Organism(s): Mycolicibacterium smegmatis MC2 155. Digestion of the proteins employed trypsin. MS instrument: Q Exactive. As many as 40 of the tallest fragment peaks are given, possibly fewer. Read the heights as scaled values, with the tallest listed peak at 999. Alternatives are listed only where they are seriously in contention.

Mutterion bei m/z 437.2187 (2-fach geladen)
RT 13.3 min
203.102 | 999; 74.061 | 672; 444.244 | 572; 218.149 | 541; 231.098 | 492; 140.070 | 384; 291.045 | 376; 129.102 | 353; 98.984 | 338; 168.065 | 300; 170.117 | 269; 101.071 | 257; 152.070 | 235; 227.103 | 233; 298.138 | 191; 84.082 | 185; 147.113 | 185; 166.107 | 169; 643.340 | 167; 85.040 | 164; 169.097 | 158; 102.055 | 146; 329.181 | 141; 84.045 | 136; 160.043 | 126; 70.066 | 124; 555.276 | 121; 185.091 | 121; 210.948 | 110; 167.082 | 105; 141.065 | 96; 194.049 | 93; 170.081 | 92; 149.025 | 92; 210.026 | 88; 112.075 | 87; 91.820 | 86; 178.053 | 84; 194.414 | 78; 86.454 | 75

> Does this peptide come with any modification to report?
None.

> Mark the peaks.
70.066 immonium P | 74.061 a1 | 84.045 immonium E-H2O | 84.082 immonium K-NH3 | 101.071 immonium Q | 102.055 immonium E | 129.102 y1-H2O | 147.113 y1 | 203.102 a2 | 218.149 y2 | 227.103 int PE | 231.098 b2 | 298.138 int PEA | 329.181 y3-H2O | 444.244 y4 | 555.276 y5-NH3 | 643.340 y6

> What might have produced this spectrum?
TEAQPEAK
Probability: 95%
Lower-ranked matches: none in contention